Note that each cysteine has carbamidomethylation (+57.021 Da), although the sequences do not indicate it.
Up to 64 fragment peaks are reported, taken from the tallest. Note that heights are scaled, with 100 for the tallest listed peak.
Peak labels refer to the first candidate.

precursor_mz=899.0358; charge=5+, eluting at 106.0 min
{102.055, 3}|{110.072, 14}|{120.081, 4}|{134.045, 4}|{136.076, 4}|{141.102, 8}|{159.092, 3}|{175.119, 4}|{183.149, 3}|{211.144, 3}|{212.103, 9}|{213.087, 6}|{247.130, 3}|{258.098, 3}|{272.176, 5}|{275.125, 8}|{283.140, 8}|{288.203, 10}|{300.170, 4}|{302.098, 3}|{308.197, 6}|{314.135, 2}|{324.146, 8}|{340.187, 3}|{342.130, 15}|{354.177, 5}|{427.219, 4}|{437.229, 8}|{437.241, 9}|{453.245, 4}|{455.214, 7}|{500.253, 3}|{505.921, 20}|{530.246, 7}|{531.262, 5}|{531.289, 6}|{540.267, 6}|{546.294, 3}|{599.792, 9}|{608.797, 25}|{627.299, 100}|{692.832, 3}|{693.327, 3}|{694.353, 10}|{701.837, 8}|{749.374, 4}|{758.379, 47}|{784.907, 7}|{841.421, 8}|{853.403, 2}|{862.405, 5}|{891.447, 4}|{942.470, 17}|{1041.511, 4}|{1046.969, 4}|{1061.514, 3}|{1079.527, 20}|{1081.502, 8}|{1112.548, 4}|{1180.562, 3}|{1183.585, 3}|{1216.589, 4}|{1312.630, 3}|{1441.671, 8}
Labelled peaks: y1 175.12, y2 288.20, y4 531.29, y5 694.35, y6 841.42, y7 942.47, y8 1079.53, y8 2+ 540.27, y9 1216.59, y9 2+ 608.80, y10 2+ 701.84, y11 2+ 758.38, y11 3+ 505.92, y8-H2O 1061.51, y8-H2O 2+ 531.26, y9-H2O 2+ 599.79, y10-H2O 2+ 692.83, y10-NH3 2+ 693.33, y11-H2O 2+ 749.37, int. HH-CO 247.13, int. IW-CO 272.18, int. HH 275.13, int. IW 300.17, int. WH 324.15, int. IWH 437.23, immonium E 102.06, immonium H 110.07, immonium F 120.08, immonium Y 136.08, immonium W 159.09
Sequences that fit:
1. SKRGMLTLKYPMEHGIITN[Deamidated]WDDMEKIWHHTFYNELR [55%]
2. SKRGMLTLKYPMEHGIITNWDDMEKIWHHTFYNELR as its M+1 isotope [35%]
Source protein: Putative beta-actin-like protein 3 (POTEKP, Q9BYX7) | Species: Homo sapiens | Precursor neutral mass: 4490.143 Da

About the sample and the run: The sample was prepared from Homo sapiens. SILAC-labelled resting and IL-2-stimulated (5 min) T lymphocytes were mixed, nuclei isolated, proteins digested, phosphopeptides enriched with TiO2 beads and fractionated; LC-MS/MS on a Q Exactive. Experimental condition: material: T lymphocyte nuclei; silac mix: resting vs IL-2 stimulated 5 min. The method of fragmentation was HCD.